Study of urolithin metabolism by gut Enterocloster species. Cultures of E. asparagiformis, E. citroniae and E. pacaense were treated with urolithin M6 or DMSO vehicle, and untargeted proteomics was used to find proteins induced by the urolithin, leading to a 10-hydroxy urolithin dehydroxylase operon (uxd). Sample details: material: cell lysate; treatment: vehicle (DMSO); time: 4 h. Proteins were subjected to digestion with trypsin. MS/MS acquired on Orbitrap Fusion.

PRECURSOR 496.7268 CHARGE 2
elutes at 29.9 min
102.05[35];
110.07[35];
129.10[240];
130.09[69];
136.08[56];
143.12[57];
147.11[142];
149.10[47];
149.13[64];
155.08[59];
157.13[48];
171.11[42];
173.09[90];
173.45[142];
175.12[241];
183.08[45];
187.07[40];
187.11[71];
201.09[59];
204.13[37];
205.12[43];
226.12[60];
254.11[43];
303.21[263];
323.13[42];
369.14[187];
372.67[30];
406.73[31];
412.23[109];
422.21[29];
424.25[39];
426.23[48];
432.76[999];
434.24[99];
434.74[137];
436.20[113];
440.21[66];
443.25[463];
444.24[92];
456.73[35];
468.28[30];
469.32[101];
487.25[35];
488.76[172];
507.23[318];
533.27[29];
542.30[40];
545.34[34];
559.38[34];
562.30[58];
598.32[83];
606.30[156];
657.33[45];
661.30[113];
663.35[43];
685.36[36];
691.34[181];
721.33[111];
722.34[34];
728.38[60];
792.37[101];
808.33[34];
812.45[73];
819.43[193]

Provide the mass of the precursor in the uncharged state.
991.439 Da, where the mass equals 2 times (m/z − 1.00728).

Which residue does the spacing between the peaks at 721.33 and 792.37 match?
Taking the difference yields 71.04, in agreement with alanine (A), residue mass 71.04.

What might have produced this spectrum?
1) EAADVANM(+15.99)R 0.99

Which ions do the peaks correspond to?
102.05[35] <a1>;
110.07[35] <none>;
129.10[240] <none>;
130.09[69] <none>;
136.08[56] <none>;
143.12[57] <none>;
147.11[142] <none>;
149.10[47] <none>;
149.13[64] <none>;
155.08[59] <none>;
157.13[48] <none>;
171.11[42] <none>;
173.09[90] <a2>;
173.45[142] <none>;
175.12[241] <y1>;
183.08[45] <b2-H2O>;
187.07[40] <none>;
187.11[71] <none>;
201.09[59] <b2>;
204.13[37] <none>;
205.12[43] <none>;
226.12[60] <none>;
254.11[43] <b3-H2O>;
303.21[263] <none>;
323.13[42] <none>;
369.14[187] <b4-H2O>;
372.67[30] <none>;
406.73[31] <none>;
412.23[109] <none>;
422.21[29] <none>;
424.25[39] <none>;
426.23[48] <none>;
432.76[999] <none>;
434.24[99] <none>;
434.74[137] <none>;
436.20[113] <y3>;
440.21[66] <none>;
443.25[463] <none>;
444.24[92] <none>;
456.73[35] <none>;
468.28[30] <none>;
469.32[101] <none>;
487.25[35] <none>;
488.76[172] <none>;
507.23[318] <y4>;
533.27[29] <none>;
542.30[40] <y5-CH4SO>;
545.34[34] <none>;
559.38[34] <none>;
562.30[58] <none>;
598.32[83] <none>;
606.30[156] <y5>;
657.33[45] <y6-CH4SO>;
661.30[113] <none>;
663.35[43] <none>;
685.36[36] <none>;
691.34[181] <none>;
721.33[111] <y6>;
722.34[34] <none>;
728.38[60] <none>;
792.37[101] <y7>;
808.33[34] <none>;
812.45[73] <none>;
819.43[193] <none>

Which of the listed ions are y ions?
y1, y3, y4, y5, y6 and y7.

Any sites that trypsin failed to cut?
No missed sites.